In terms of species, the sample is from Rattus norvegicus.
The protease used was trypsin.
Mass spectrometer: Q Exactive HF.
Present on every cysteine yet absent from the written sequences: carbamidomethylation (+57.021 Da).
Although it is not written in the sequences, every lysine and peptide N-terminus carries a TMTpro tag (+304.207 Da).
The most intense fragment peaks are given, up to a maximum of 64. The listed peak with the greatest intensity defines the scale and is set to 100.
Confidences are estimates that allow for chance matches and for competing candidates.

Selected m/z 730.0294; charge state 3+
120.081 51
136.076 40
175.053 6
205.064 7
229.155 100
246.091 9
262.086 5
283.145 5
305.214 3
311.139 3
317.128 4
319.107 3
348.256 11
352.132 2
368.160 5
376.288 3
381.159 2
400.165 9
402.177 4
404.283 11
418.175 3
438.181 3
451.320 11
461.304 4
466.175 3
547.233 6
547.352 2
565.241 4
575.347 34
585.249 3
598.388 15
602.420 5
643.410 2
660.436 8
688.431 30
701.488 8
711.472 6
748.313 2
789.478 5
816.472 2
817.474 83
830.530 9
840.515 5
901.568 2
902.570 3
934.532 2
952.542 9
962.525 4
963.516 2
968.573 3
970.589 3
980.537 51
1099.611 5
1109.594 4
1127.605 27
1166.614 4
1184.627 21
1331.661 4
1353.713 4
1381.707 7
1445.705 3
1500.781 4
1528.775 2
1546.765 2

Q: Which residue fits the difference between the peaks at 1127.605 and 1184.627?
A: The two peaks differ by 57.022; this matches glycine (G), residue mass 57.021.

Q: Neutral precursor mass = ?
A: The value is 2187.066 Da, the product of (m/z − 1.00728) and 3.

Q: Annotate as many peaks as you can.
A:
120.081  imm F
136.076  imm Y
205.064  int(GM[Oxidation])
229.155  y2
262.086  int(GM[Oxidation]G)
283.145  int(YF-CO)
305.214  tag ion
311.139  int(YF)
319.107  int(GM[Oxidation]GG)
352.132  int(FGM[Oxidation])
368.160  int(YFG)
376.288  a1
404.283  b1
461.304  b2
547.352  a3
575.347  b3
660.436  a4
688.431  b4
789.478  a5
817.474  b5
952.542  a6
962.525  b6-H2O
963.516  b6-NH3
980.537  b6
1099.611  a7
1109.594  b7-H2O
1127.605  b7
1166.614  b8-H2O
1184.627  b8
1331.661  b9
1381.707  b11-CH4SO
1445.705  b11
1528.775  b12-CH4SO

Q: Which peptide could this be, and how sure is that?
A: VGNIEYFGM[Oxidation]GGFYGFPL
Confidence: 99%

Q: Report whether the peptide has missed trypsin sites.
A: No.

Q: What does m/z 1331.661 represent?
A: Peak m/z 1331.661 -> b9: the first 9 residues (VGNIEYFGM), charge 1+.